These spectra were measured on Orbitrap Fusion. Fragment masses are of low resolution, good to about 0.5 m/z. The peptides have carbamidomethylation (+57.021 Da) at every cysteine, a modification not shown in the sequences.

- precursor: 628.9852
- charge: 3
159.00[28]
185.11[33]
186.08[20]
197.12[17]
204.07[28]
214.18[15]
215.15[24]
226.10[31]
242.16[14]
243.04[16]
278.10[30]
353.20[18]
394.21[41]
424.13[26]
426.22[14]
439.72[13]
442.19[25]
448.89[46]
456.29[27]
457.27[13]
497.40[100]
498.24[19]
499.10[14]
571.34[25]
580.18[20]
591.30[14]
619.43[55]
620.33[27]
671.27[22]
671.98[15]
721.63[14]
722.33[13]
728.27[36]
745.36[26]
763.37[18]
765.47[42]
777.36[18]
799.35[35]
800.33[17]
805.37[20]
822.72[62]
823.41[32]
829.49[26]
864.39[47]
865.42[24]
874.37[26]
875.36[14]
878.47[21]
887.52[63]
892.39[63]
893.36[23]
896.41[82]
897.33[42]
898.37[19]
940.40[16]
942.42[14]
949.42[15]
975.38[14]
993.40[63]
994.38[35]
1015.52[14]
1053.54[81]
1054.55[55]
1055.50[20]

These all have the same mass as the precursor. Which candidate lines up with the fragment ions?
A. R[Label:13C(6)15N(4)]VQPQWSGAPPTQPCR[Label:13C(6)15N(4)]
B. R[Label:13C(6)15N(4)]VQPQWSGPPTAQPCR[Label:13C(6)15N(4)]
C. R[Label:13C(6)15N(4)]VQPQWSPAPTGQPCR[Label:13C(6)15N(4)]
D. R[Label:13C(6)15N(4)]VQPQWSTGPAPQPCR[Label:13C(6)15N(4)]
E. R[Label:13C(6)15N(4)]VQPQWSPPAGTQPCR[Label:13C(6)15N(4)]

E, i.e. R[Label:13C(6)15N(4)]VQPQWSPPAGTQPCR[Label:13C(6)15N(4)]. b and y ions matched: 12 for A, 10 for B, 12 for C, 9 for D and 14 for E.

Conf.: confident
Assignments:
y1	185.11
y3	442.19
y5	671.27
y6	728.27
y7	799.35
y8	896.41
y8 2+	448.89
y9	993.40
y9 2+	497.40
b3	394.21
b5	619.43
b6	805.37
b7	892.39
b13 2+	722.33
b7-H2O	874.37
a5	591.30
imm. W	159.00
b5 13C	620.33
y7 13C	800.33
b7-H2O 13C	875.36
b7 13C	893.36
y8 13C	897.33
y9 13C	994.38